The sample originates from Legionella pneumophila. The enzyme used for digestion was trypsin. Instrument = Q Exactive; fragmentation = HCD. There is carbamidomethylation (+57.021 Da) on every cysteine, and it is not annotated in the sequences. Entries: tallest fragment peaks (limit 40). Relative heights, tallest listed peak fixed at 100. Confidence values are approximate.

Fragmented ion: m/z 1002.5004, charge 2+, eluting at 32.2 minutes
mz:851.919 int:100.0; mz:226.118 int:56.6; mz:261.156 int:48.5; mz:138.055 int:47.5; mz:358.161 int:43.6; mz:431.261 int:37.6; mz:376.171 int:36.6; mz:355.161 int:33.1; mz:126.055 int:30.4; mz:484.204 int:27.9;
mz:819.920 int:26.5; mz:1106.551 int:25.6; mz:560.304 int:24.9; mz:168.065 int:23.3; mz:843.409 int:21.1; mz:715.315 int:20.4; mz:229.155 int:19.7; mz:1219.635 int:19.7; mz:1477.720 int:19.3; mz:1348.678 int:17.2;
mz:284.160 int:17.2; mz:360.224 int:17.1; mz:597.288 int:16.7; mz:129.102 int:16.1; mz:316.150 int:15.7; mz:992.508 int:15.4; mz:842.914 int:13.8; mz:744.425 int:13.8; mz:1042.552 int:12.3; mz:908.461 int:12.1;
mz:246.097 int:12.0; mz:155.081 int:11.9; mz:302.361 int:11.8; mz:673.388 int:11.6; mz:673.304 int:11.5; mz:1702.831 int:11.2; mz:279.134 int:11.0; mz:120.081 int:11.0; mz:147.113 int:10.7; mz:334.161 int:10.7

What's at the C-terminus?
Lysine [K].

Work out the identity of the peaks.
147.113 (y1 +K), 261.156 (y2 +N), 360.224 (y3 +V), 431.261 (y4 +A), 560.304 (y5 +E), 673.388 (y6 +L), 744.425 (y7 +A), 992.508 (y9 +TM(+15.99)), 1106.551 (y10 +N), 1219.635 (y11 +L), 1348.678 (y12 +E), 1477.720 (y13 +E), 1702.831 (y15 +PQ), 851.919 (y15^2), 908.461 (y16^2 +L), 129.102 (y1-H2O), 1042.552 (y10-CH4SO), 819.920 (y15-CH4SO^2), 842.914 (y15-H2O^2), 843.409 (y15-NH3^2), 284.160 (b3-H2O), 226.118 (PQ internal), 355.161 (PQE internal), 484.204 (PQEE internal), 597.288 (PQEEL internal)

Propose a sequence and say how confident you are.
TSLPQEELNTM(+15.99)ALEAVNK
Posterior probability: 0.99
Close rivals: n/a

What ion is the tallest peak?
m/z 851.919 is y15^2: the last 15 residues (PQEELNTMALEAVNK), charge 2+.

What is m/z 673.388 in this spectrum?
The ion y6 accounts for m/z 673.388: the last 6 residues (LEAVNK), charge 1+.